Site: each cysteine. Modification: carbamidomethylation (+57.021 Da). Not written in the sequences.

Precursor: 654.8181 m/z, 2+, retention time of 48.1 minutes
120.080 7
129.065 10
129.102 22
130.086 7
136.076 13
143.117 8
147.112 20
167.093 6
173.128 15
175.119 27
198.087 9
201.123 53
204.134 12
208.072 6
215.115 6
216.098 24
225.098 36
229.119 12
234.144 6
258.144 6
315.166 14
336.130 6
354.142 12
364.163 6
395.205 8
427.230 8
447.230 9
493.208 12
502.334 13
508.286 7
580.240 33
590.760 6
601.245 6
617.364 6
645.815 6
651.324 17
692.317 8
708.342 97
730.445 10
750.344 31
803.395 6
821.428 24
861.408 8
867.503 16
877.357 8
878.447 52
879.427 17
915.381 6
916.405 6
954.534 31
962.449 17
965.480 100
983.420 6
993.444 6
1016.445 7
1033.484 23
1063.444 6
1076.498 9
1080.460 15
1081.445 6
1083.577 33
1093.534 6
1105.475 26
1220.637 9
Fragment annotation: 175.119 (y1 +R) | 447.230 (y4 +GNT) | 651.324 (y6 +GF) | 708.342 (y7 +G) | 821.428 (y8 +L) | 878.447 (y9 +G) | 965.480 (y10 +S) | 1093.534 (y11 +Q) | 129.065 (b2 +GA) | 216.098 (b3 +S) | 198.087 (b3-H2O) | 1016.445 (b12-NH3) | 645.815 (p-H2O^2) | 258.144 (internal SGL) | 315.166 (internal SGLG) | 120.080 (immonium F)
Candidates, best first:
1. GASQSGLGGFGNTR: near certain, 99%
Modifications: none; Molecular formula: C53H85N19O20; Mass error: -0.1 ppm; Intensity explained: 39%; Bonds covered: 9 of 13; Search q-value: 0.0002
Further peaks fit a co-eluting peptide: SHESHLDTLLR (2+), giving 225.098 (b2) | 354.142 (b3) | 502.334 (y4) | 617.364 (y5) | 730.445 (y6) | 867.503 (y7) | 954.534 (y8) | 1083.577 (y9) | 1220.637 (y10)

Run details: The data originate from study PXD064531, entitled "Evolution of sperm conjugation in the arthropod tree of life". Conditions of this sample: organism: Cuerna striata; material: spermatostyles (pooled from several males); extract: SDS-PAGE gel slice, in-gel tryptic digest; fraction: gel slice 3. The protein sample was treated with trypsin for digestion. The measurements were made on Orbitrap Fusion Lumos.